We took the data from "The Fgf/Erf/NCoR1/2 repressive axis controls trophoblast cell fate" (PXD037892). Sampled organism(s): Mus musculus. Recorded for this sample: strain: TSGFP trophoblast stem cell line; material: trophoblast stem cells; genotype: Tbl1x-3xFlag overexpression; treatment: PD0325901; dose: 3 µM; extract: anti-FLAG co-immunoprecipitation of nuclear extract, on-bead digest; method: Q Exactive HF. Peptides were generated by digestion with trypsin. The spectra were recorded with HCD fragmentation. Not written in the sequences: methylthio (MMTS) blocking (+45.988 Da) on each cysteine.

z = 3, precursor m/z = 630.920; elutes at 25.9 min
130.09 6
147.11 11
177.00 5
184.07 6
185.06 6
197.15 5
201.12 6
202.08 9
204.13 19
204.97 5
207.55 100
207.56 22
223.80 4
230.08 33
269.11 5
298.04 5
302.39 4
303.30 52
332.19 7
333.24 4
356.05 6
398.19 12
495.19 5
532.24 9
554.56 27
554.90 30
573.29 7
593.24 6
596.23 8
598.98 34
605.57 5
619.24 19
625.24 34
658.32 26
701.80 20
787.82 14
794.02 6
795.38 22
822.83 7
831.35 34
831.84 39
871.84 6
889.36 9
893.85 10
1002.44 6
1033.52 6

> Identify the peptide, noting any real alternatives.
{"NDSGDHSDHMHYYQGK": 0.99}

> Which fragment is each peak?
130.09 y1-NH3, 147.11 y1, 202.08 a2, 204.13 y2, 230.08 b2, 332.19 y3, 398.19 y6(2+), 532.24 y8(2+), 554.56 y14(3+), 554.90 y14(3+) 13C, 625.24 precursor-NH3(3+), 658.32 y5, 701.80 y11(2+), 787.82 y13(2+), 795.38 y6, 822.83 y14-NH3(2+), 831.35 y14(2+), 831.84 y14(2+) 13C